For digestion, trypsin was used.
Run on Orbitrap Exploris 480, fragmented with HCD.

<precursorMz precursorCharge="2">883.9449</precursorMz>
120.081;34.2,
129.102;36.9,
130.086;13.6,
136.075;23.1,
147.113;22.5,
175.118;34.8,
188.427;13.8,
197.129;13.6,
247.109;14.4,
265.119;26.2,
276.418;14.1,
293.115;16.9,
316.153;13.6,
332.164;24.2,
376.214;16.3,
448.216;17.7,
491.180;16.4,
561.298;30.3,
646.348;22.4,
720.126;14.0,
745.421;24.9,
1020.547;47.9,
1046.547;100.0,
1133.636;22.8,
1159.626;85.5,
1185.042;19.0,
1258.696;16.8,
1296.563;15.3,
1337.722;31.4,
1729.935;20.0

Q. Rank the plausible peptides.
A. EYTDVISDVALLASDR [0.99]

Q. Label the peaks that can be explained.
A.
  1046.547 y10
  1159.626 y11
  175.118 y1
  561.298 y5
  265.119 a2
  745.421 y7
  136.075 imm. Y
  448.216 y4
  293.115 b2
  1258.696 y12
  491.180 b4-18
  316.153 TDV internal

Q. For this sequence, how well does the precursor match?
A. Calc. m/z 883.9440, error +1.0 ppm.